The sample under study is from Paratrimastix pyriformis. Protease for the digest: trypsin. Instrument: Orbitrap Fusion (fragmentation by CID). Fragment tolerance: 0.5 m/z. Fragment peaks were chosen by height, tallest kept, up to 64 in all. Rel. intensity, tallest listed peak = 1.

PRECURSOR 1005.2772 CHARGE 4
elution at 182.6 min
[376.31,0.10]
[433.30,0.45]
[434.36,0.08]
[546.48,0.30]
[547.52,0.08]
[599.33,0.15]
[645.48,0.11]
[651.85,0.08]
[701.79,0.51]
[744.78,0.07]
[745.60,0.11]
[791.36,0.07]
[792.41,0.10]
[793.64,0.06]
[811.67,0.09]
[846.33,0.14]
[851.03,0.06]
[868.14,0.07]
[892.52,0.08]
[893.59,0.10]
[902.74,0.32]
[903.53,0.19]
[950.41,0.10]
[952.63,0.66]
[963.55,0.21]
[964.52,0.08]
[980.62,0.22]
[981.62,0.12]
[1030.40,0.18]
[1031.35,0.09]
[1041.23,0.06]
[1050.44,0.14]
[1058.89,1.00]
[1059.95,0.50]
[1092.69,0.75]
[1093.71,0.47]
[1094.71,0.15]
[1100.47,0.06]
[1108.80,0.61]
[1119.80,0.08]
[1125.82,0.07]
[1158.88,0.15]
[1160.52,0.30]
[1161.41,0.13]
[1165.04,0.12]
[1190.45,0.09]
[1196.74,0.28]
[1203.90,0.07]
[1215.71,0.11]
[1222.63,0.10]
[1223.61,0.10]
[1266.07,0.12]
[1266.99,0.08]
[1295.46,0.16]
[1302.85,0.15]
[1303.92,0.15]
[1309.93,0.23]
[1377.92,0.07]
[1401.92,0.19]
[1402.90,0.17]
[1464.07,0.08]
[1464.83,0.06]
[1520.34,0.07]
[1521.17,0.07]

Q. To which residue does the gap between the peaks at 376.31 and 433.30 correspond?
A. The difference is 56.99, which corresponds to glycine (G), residue mass 57.02.

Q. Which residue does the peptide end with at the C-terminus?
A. Lysine, i.e. K.

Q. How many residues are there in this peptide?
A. The peptide has 34 residues.

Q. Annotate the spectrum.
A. y1 +K(tmt) (376.31) | y2 +G (433.30) | y3 +I (546.48) | y4 +V (645.48) | y5 +M(ox) (792.41) | y6 +T (893.59) | y7 +S (980.62) | y8 +L (1093.71) | y17++ (1030.40) | y18++ +G (1058.89) | y20++ +IV (1165.04) | y22++ +SD (1266.07) | y26++ (1464.07) | b6 (892.52) | b7 +A (963.55) | b8 +E (1092.69) | b10 +PI (1302.85) | b11 +V (1401.92) | b15++ (902.74) | b20++ (1160.52) | b21++ +S (1203.90) | b23++ +SI (1303.92) | y2 isotope (434.36) | y3 isotope (547.52) | b7 isotope (964.52) | y7 isotope (981.62) | y8 isotope (1094.71) | b11 isotope (1402.90)

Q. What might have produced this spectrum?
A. (tmt)-GILDYTAEPIVSSDIVGC(cam)QASSIFDGLSTM(ox)VIGK(tmt)
Conf.: very high, 99%

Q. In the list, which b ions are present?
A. b6, b7, b8, b10, b11, b15, b20, b21 and b23.